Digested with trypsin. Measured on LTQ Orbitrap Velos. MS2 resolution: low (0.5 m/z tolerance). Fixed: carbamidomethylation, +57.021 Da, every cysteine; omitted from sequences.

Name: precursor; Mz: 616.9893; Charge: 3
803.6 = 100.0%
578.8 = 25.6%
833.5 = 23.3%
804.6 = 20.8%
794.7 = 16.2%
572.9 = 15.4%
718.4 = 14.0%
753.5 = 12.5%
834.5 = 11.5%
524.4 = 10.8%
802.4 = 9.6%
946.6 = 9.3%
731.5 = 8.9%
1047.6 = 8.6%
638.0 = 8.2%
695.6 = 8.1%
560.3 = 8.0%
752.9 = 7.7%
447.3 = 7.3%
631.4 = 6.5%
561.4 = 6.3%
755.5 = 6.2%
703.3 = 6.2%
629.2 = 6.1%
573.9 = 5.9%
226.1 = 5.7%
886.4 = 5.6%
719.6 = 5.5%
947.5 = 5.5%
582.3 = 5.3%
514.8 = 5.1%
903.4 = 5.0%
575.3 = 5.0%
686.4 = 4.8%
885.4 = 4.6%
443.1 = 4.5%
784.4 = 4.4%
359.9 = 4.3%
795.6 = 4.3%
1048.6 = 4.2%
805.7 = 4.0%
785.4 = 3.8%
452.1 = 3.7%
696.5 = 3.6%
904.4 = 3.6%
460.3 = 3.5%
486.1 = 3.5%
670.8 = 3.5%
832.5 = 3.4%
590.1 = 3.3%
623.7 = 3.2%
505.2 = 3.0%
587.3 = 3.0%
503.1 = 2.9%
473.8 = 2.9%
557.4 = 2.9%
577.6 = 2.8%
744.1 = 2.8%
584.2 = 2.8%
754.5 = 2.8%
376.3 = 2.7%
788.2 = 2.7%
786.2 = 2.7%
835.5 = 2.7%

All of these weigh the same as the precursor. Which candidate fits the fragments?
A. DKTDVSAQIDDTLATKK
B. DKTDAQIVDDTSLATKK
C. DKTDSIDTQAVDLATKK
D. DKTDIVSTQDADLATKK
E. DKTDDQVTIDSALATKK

DKTDDQVTIDSALATKK, listed as E.

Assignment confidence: 0.99
Interpreted peaks:
ion	m/z
b2-H2O	226.1
y3	376.3
y4	447.3
b4	460.3
y9++	473.8
y10++	524.4
y5	560.3
b5	575.3
y16+++	578.8
y6	631.4
y12++	638.0
y13++	695.6
b6	703.3
y7	718.4
y7 iso1	719.6
y14++	752.9
b7	802.4
y15++	803.6
y8	833.5
y8 iso1	834.5
b8-H2O	885.4
b8-NH3	886.4
b8	903.4
b8 iso1	904.4
y9	946.6
y9 iso1	947.5
y10	1047.6
y10 iso1	1048.6